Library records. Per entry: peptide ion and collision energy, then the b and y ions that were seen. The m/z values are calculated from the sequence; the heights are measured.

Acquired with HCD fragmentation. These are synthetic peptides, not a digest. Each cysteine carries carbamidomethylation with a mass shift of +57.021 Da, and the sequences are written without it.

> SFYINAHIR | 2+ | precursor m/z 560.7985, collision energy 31
MZ=175.119|INT=31 (y1)
MZ=235.108|INT=52 (b2)
MZ=288.203|INT=7 (y2)
MZ=398.171|INT=29 (b3)
MZ=425.262|INT=16 (y3)
MZ=443.748|INT=38 (y7++)
MZ=496.299|INT=24 (y4)
MZ=610.342|INT=98 (y5)
MZ=723.426|INT=73 (y6)
MZ=886.489|INT=100 (y7)

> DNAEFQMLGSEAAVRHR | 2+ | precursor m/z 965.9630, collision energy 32
MZ=175.119|INT=35 (y1)
MZ=230.077|INT=11 (b2)
MZ=301.114|INT=12 (b3)
MZ=312.178|INT=11 (y2)
MZ=430.157|INT=15 (b4)
MZ=463.252|INT=1 (y8++)
MZ=468.279|INT=2 (y3)
MZ=491.762|INT=2 (y9++)
MZ=548.305|INT=4 (y10++)
MZ=567.347|INT=1 (y4)
MZ=577.225|INT=6 (b5)
MZ=613.825|INT=4 (y11++)
MZ=638.385|INT=2 (y5)
MZ=677.854|INT=4 (y12++)
MZ=705.284|INT=6 (b6)
MZ=709.422|INT=9 (y6)
MZ=751.388|INT=25 (y13++)
MZ=815.910|INT=4 (y14++)
MZ=836.324|INT=5 (b7)
MZ=838.464|INT=1 (y7)
MZ=851.428|INT=6 (y15++)
MZ=908.450|INT=100 (y16++)
MZ=925.496|INT=2 (y8)
MZ=949.408|INT=4 (b8)
MZ=982.518|INT=9 (y9)
MZ=1095.602|INT=4 (y10)
MZ=1226.642|INT=4 (y11)
MZ=1354.701|INT=2 (y12)
MZ=1501.769|INT=1 (y13)
MZ=1619.748|INT=3 (b15)
MZ=1756.807|INT=7 (b16)

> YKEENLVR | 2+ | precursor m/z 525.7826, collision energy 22
MZ=175.119|INT=19 (y1)
MZ=292.166|INT=51 (b2)
MZ=421.208|INT=8 (b3)
MZ=444.251|INT=31 (y7++)
MZ=550.251|INT=6 (b4)
MZ=630.357|INT=10 (y5)
MZ=759.400|INT=100 (y6)